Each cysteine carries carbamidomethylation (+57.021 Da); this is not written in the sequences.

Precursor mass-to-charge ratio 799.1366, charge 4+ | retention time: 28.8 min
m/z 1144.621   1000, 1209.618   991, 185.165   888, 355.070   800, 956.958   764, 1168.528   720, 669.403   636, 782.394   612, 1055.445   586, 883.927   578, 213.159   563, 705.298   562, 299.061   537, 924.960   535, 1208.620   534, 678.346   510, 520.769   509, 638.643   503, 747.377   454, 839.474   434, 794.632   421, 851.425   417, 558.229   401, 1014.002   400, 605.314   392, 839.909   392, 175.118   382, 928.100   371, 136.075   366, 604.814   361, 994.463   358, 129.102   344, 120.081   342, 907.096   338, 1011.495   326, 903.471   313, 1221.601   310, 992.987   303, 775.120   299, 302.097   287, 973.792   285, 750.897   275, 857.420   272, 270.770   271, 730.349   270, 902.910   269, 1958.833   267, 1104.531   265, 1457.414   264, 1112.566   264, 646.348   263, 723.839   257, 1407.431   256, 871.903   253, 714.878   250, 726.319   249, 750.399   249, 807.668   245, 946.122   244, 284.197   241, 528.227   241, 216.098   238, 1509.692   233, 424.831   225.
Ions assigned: y1 = 175.12 | y6 = 669.40 | y8 = 903.47 | y9++ = 520.77 | y11 = 1208.62 | y11++ = 604.81 | y12++ = 678.35 | y14++ = 782.39 | y15++ = 839.91 | y17++ = 956.96 | y27+++ = 994.46 | b2 = 213.16 | b3 = 284.20 | b10 = 1055.45 | b10++ = 528.23 | b11 = 1168.53 | y8-CH4SO = 839.47 | y11-CH4SO = 1144.62 | y12-CH4SO++ = 646.35 | y14-CH4SO++ = 750.40 | y17-CH4SO++ = 924.96 | b8-CH4SO = 747.38 | b11-CH4SO = 1104.53 | a2 = 185.17 | p-H2O++++ = 794.63 | internal GDE = 302.10 | Imm-F = 120.08 | y11++ isotope = 605.31 | y14-CH4SO++ isotope = 750.90
Candidates, best first:
  VLAEM(ox)GHGDEIIFSDAHFPAHSM(ox)GPQVIR [90%]
Chemical formula: C140H213N39O43S2 | Theoretical neutral mass: 3192.5121 Da | Precursor mass error: +1.6 ppm | Bonds covered: 13 of 28 | From protein: L-fucose mutarotase (fucU, P0AEP0) | Organism: Escherichia coli | Residues whose order the peaks leave open: V1-L2, E4-E10, F13-S14, A16-H17, P19-A20, S22-M23, G24-I28

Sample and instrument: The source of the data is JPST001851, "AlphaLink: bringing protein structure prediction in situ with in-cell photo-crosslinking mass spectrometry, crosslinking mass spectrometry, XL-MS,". The analysed material came from Escherichia coli. The enzyme used for digestion was trypsin. Instrument = Orbitrap Fusion Lumos.